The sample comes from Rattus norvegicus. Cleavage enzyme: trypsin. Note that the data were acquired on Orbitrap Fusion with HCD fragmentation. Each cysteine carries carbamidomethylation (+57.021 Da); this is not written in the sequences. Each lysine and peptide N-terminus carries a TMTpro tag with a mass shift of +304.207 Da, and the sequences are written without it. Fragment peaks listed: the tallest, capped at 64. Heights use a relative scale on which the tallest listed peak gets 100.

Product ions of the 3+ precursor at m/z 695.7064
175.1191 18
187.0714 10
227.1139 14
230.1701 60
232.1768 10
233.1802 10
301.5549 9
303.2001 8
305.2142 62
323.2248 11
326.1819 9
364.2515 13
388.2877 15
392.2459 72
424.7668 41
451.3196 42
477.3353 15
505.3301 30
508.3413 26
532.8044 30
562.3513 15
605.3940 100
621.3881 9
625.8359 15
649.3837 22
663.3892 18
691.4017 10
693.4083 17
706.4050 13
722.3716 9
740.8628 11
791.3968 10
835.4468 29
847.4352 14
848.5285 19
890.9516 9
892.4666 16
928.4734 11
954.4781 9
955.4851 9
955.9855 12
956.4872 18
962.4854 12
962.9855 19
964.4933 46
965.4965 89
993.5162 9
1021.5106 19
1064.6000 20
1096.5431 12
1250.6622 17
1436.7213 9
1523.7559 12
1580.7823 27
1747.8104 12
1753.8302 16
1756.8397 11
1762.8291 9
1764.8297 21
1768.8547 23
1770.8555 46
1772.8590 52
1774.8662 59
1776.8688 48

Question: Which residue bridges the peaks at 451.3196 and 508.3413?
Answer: That is a gap of 57.0217, so it matches glycine (G) (residue mass 57.0215).

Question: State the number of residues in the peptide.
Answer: 15 residues.

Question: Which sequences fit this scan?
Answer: SLGSGEGESESRPGK
ID confidence: 0.99

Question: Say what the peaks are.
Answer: 187.0714 (internal-GE), 303.2001 (y3++), 305.2142 (intact tag), 364.2515 (a1+), 392.2459 (b1+), 424.7668 (y5++), 451.3196 (y1+), 477.3353 (a2+), 505.3301 (b2+), 508.3413 (y2+), 532.8044 (y7++), 562.3513 (b3+), 605.3940 (y3+), 621.3881 (a4+), 625.8359 (y9++), 649.3837 (b4+), 706.4050 (b5+), 740.8628 (b12++), 835.4468 (b6+), 847.4352 (y14++), 848.5285 (y5+), 892.4666 (b7+), 993.5162 (a8+), 1021.5106 (b8+), 1064.6000 (y7+), 1250.6622 (y9+), 1436.7213 (y11+), 1523.7559 (y12+), 1580.7823 (y13+)

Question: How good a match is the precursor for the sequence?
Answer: The mass error is -1.0 ppm, as the calculated m/z is 695.7071.

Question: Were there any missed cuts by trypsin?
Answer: No, none.